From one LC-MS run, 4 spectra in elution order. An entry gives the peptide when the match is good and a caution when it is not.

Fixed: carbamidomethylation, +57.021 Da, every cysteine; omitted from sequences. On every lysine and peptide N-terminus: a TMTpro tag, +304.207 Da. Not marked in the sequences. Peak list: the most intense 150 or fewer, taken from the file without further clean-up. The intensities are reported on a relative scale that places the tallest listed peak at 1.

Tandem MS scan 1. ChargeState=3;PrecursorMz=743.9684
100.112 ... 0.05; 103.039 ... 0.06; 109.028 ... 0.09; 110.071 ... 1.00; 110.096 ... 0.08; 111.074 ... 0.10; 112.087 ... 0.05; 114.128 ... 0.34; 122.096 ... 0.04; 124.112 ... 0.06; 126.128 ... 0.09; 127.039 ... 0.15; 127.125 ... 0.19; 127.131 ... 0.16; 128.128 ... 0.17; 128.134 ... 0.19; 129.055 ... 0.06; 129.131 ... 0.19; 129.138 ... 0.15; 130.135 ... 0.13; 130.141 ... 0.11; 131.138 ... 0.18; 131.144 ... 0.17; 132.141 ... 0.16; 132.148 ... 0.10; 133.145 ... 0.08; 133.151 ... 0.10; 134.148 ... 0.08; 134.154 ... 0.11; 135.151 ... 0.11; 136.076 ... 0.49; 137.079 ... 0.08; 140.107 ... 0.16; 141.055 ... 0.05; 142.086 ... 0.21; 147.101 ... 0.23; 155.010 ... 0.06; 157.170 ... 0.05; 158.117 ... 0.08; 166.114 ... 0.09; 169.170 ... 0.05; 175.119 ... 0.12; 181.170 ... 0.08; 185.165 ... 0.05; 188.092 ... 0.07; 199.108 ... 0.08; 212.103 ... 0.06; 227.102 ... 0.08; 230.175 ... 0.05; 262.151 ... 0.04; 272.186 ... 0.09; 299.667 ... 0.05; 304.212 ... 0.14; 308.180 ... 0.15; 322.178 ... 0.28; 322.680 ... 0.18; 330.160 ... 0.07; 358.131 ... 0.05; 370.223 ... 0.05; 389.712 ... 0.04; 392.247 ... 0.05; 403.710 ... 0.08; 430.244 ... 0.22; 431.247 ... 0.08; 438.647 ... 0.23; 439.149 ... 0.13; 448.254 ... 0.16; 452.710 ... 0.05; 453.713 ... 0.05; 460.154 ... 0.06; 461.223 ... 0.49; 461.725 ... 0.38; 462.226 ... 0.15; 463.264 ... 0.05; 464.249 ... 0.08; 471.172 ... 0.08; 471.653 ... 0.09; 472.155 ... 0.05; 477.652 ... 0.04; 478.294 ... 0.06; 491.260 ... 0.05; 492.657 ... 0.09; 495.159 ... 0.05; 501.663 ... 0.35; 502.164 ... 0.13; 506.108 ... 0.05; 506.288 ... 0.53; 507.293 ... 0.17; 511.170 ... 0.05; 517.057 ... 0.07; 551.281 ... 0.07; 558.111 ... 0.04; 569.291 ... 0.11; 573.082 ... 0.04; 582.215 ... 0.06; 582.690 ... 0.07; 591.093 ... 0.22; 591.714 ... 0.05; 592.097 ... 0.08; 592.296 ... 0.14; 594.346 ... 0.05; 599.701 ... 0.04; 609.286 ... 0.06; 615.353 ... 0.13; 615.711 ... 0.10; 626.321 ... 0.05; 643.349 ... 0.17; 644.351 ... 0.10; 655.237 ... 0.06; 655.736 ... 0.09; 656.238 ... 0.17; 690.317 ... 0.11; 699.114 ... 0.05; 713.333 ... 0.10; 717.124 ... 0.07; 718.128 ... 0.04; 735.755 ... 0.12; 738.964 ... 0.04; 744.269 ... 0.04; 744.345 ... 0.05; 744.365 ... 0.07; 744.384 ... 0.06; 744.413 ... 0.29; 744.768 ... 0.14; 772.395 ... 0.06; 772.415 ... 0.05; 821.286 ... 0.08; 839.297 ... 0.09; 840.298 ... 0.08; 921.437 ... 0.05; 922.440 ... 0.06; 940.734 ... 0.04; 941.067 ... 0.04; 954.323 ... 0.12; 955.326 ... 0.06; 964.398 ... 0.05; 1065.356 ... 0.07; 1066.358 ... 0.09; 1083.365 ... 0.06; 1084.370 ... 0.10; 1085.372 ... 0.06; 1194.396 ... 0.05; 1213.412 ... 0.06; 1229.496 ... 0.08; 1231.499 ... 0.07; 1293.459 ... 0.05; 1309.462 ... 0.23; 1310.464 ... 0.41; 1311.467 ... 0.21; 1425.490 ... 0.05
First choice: SNHYDPEEDEEY[Phospho]YR
Assignment confidence: 60%
Alternatives: SNHYDPEEDEEYY[Phospho]R - 40%
The fragments leave the site open.
Identified fragments (first sequence):
175.119 → y1
839.297 → y5
954.323 → y6
1083.365 → y7
1309.462 → y9
655.237 → y9(2+)
392.247 → b1
506.288 → b2
643.349 → b3
322.178 → b3(2+)
403.710 → b4(2+)
921.437 → b5
461.223 → b5(2+)
821.286 → y5-H2O
1065.356 → y7-H2O
1194.396 → y8-H2O
626.321 → b3-NH3
452.710 → b5-NH3(2+)
478.294 → a2
615.353 → a3
471.172 → internal DPEE
110.071 → imm H
112.087 → imm R-NH3
136.076 → imm Y
126.128 → reporter
127.125 → reporter
127.131 → reporter
128.128 → reporter
128.134 → reporter
129.131 → reporter
129.138 → reporter
130.135 → reporter
130.141 → reporter
131.138 → reporter
131.144 → reporter
132.141 → reporter
132.148 → reporter
133.145 → reporter
133.151 → reporter
134.148 → reporter
134.154 → reporter
135.151 → reporter
111.074 → imm H isotope
137.079 → imm Y isotope
322.680 → b3(2+) isotope
461.725 → b5(2+) isotope
462.226 → b5(2+) 2nd isotope
507.293 → b2 isotope
644.351 → b3 isotope
655.736 → y9(2+) isotope
840.298 → y5 isotope
955.326 → y6 isotope

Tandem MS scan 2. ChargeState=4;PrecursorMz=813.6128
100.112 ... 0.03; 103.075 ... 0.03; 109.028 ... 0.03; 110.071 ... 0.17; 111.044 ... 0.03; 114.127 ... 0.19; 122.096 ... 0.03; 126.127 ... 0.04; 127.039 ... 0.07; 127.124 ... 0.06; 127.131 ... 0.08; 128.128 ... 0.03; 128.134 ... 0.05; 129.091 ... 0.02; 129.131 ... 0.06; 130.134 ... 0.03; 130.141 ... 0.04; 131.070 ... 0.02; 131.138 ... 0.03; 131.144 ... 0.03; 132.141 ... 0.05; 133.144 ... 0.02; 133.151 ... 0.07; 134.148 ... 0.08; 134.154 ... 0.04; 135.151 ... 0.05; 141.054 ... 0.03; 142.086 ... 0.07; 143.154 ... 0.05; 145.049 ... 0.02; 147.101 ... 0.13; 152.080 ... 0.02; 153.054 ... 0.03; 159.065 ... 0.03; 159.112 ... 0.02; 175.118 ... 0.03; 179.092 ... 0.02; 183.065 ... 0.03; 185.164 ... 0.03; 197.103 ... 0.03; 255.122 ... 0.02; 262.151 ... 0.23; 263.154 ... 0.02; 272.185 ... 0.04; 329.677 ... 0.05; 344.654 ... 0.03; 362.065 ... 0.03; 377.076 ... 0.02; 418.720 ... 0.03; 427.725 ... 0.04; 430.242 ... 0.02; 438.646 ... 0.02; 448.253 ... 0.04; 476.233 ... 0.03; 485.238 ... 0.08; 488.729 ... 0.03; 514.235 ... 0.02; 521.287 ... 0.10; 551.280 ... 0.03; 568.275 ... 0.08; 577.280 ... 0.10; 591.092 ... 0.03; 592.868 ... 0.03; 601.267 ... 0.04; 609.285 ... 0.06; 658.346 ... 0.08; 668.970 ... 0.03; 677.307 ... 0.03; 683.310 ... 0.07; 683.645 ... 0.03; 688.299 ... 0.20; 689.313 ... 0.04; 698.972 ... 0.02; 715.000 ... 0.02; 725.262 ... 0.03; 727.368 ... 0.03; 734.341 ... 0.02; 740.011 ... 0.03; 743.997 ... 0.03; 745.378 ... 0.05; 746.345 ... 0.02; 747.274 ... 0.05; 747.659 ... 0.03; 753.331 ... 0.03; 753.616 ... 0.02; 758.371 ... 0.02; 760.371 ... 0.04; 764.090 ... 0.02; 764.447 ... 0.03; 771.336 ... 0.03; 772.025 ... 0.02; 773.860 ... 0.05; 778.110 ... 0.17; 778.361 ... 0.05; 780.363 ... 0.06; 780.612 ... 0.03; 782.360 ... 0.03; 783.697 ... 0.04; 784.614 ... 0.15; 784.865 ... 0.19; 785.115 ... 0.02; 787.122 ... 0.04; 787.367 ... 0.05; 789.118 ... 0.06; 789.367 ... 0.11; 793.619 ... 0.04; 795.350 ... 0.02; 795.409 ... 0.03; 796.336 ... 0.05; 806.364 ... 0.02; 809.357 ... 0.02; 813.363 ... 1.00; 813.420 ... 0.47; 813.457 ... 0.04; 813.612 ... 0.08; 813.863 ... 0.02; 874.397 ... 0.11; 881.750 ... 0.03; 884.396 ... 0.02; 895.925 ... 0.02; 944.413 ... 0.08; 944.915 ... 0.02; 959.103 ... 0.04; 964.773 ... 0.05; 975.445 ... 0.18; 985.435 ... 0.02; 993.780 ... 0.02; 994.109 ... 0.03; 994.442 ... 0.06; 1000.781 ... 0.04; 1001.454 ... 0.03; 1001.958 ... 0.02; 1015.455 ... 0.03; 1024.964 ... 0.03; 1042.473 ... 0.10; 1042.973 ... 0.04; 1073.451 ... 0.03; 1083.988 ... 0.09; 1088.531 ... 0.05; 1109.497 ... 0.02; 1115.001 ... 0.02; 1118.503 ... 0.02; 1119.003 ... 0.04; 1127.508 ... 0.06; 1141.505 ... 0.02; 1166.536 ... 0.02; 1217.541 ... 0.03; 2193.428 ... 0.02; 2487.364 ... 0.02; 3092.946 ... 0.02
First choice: SEHSHSTT[Phospho]LPRDY[Phospho]STLTSVSSHDSR
Assignment confidence: 45%
Alternatives: SEHSHST[Phospho]TLPRDY[Phospho]STLTSVSSHDSR - 15%; SEHSHS[Phospho]TTLPRDY[Phospho]STLTSVSSHDSR - 10%
The fragments leave the site open.
Identified fragments (first sequence):
175.118 → y1
262.151 → y2
514.235 → y4
601.267 → y5
688.299 → y6
344.654 → y6(2+)
787.367 → y7
874.397 → y8
975.445 → y9
1088.531 → y10
944.413 → y16(2+)
521.287 → b2
658.346 → b3
329.677 → b3(2+)
745.378 → b4
485.238 → b6(2+)
884.396 → b20(3+)
1042.473 → y18-H3PO4(2+)
727.368 → b4-H2O
476.233 → b6-H2O(2+)
577.280 → b8-H3PO4(2+)
1073.451 → b15-H2O(2+)
789.118 → p-H3PO4(4+)
809.357 → p-NH3(4+)
813.612 → p(4+)
110.071 → imm H
126.127 → reporter
127.124 → reporter
127.131 → reporter
128.128 → reporter
128.134 → reporter
129.131 → reporter
130.134 → reporter
130.141 → reporter
131.138 → reporter
131.144 → reporter
132.141 → reporter
133.144 → reporter
133.151 → reporter
134.148 → reporter
134.154 → reporter
135.151 → reporter
263.154 → y2 isotope
789.367 → p-H3PO4(4+) isotope
813.863 → p(4+) isotope
944.915 → y16(2+) isotope
1042.973 → y18-H3PO4(2+) isotope

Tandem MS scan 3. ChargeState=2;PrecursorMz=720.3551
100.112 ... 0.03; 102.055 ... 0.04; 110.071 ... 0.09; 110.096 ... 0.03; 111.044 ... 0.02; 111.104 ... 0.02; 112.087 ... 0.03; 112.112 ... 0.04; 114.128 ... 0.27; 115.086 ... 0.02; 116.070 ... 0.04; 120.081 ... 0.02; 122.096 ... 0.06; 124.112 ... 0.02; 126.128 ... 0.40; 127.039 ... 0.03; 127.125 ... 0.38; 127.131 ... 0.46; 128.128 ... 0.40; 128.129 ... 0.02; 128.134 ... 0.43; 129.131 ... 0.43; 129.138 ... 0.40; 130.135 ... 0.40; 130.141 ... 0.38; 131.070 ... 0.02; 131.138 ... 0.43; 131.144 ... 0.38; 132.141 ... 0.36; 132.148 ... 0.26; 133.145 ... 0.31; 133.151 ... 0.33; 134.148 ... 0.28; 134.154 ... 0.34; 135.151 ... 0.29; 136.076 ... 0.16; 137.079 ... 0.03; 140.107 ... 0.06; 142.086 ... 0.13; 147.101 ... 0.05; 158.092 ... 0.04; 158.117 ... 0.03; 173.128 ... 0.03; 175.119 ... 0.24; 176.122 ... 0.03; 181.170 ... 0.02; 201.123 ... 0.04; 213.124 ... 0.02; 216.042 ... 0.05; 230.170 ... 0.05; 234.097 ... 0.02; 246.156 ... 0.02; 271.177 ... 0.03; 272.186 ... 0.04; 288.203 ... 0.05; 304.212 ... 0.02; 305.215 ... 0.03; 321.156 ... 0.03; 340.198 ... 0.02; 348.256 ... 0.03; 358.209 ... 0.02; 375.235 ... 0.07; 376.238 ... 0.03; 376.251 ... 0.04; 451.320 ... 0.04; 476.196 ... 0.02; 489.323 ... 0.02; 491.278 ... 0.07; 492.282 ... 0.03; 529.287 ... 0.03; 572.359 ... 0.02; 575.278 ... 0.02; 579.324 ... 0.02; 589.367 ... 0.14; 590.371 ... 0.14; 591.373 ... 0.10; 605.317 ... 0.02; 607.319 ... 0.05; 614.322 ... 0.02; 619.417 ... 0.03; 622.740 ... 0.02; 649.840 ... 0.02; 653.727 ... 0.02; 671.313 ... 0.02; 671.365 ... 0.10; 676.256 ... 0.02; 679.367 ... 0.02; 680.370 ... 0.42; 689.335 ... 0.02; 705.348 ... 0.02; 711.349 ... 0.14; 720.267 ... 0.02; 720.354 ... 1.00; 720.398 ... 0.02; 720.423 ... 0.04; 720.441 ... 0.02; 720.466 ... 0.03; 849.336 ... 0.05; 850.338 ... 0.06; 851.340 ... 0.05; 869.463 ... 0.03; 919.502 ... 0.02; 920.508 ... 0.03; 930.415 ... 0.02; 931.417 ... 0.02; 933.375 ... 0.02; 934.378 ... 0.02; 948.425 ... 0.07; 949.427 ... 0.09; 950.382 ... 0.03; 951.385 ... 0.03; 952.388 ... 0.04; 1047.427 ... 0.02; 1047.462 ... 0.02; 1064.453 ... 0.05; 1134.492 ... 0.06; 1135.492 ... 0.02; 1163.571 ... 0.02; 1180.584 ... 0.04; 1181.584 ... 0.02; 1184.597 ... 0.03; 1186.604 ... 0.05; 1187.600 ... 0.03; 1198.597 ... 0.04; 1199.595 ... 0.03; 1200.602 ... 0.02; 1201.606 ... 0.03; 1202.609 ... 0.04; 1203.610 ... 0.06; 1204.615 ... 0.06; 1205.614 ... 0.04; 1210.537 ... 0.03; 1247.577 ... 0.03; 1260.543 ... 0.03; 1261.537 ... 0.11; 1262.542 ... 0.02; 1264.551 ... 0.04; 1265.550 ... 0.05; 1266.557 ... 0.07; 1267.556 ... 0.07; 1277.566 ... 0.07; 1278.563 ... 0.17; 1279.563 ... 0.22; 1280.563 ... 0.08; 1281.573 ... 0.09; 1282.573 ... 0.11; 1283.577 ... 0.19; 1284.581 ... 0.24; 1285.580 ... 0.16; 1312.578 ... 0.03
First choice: WS[Phospho]LT[Phospho]LSLR
Assignment confidence: 80%
Identified fragments:
175.119 → y1
288.203 → y2
375.235 → y3
952.388 → b4
158.092 → y1-NH3
271.177 → y2-NH3
358.209 → y3-NH3
934.378 → b4-H2O
1047.462 → b5-H2O
1134.492 → b6-H2O
1247.577 → b7-H2O
671.365 → p-H3PO4(2+)
711.349 → p-H2O(2+)
720.354 → p(2+)
112.087 → imm R-NH3
305.215 → cleaved tag
126.128 → reporter
127.125 → reporter
127.131 → reporter
128.128 → reporter
128.129 → reporter
128.134 → reporter
129.131 → reporter
129.138 → reporter
130.135 → reporter
130.141 → reporter
131.138 → reporter
131.144 → reporter
132.141 → reporter
132.148 → reporter
133.145 → reporter
133.151 → reporter
134.148 → reporter
134.154 → reporter
135.151 → reporter
176.122 → y1 isotope
376.238 → y3 isotope
1135.492 → b6-H2O isotope

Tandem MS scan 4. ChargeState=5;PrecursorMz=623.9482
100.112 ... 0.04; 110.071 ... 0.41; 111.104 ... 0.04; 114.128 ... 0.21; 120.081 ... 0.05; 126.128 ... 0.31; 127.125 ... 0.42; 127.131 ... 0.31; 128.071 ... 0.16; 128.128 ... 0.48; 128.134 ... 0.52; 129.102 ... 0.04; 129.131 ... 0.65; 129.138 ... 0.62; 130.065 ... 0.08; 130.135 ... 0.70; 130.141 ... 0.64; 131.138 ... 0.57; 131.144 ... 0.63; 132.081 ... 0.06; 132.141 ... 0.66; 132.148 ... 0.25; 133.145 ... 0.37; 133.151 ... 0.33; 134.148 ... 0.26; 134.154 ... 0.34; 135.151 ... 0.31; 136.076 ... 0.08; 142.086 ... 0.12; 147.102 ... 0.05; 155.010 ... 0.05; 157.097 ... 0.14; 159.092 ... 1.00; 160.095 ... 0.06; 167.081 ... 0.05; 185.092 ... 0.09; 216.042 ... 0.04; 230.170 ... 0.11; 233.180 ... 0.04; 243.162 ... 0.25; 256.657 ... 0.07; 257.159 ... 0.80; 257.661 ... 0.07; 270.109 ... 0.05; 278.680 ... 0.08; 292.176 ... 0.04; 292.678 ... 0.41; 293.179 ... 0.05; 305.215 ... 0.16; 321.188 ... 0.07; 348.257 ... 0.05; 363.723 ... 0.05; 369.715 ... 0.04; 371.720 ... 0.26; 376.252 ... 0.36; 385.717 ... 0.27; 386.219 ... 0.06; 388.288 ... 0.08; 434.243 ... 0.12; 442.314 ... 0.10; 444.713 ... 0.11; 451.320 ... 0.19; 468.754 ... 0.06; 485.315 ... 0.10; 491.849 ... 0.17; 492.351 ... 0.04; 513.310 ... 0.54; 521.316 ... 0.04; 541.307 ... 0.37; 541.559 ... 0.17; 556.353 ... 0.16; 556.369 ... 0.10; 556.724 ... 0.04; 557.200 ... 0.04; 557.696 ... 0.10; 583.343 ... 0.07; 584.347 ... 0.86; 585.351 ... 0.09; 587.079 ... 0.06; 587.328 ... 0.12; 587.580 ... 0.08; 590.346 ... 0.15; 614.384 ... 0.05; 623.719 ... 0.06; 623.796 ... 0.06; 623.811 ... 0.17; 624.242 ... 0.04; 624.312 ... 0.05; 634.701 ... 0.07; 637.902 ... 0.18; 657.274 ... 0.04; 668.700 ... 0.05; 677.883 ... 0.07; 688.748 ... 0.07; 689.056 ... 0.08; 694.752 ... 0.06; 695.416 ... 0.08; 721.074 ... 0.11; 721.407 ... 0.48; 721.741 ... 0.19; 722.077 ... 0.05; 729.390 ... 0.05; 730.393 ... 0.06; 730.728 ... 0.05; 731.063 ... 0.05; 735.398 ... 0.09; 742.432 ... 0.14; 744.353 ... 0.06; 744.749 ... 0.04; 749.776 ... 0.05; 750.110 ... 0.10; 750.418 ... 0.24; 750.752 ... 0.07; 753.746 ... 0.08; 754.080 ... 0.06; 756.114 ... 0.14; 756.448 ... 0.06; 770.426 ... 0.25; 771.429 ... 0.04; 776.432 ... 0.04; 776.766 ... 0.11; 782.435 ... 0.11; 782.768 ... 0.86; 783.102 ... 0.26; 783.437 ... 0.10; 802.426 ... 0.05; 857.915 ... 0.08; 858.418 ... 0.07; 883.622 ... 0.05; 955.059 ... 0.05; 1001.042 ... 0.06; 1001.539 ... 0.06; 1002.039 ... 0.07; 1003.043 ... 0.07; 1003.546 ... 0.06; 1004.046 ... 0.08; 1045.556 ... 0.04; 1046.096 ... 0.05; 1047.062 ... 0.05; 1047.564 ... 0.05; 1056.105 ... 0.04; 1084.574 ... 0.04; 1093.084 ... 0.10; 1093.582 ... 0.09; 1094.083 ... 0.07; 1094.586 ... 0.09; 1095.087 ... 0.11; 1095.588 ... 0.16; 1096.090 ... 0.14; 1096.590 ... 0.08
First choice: AHAWPS[Phospho]PYKDYEVKK
Assignment confidence: 65%
Alternatives: AHAWPSPY[Phospho]KDYEVKK - 25%; AHAWPSPYKDY[Phospho]EVKK - 10%
The fragments leave the site open.
Identified fragments (first sequence):
451.320 → y1
883.622 → y2
442.314 → y2(2+)
491.849 → y3(2+)
556.369 → y4(2+)
637.902 → y5(2+)
695.416 → y6(2+)
694.752 → y9(3+)
750.418 → y10(3+)
782.768 → y11(3+)
376.252 → b1
513.310 → b2
257.159 → b2(2+)
584.347 → b3
292.678 → b3(2+)
770.426 → b4
385.717 → b4(2+)
434.243 → b5(2+)
468.754 → b6-H3PO4(2+)
348.257 → a1
485.315 → a2
556.353 → a3
742.432 → a4
110.071 → imm H
136.076 → imm Y
159.092 → imm W
305.215 → cleaved tag
126.128 → reporter
127.125 → reporter
127.131 → reporter
128.128 → reporter
128.134 → reporter
129.131 → reporter
129.138 → reporter
130.135 → reporter
130.141 → reporter
131.138 → reporter
131.144 → reporter
132.141 → reporter
132.148 → reporter
133.145 → reporter
133.151 → reporter
134.148 → reporter
134.154 → reporter
135.151 → reporter
160.095 → imm W isotope
257.661 → b2(2+) isotope
293.179 → b3(2+) isotope
386.219 → b4(2+) isotope
492.351 → y3(2+) isotope
585.351 → b3 isotope
750.752 → y10(3+) isotope
771.429 → b4 isotope
783.102 → y11(3+) isotope
783.437 → y11(3+) 2nd isotope

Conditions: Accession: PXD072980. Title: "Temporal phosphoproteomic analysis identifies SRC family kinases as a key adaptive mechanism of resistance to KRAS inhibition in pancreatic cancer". The sample comes from Homo sapiens. Sample conditions: strain: Panc 04.03; material: pancreatic cancer cells. Proteolytic enzyme: trypsin. Measured on Orbitrap Exploris 480 (HCD).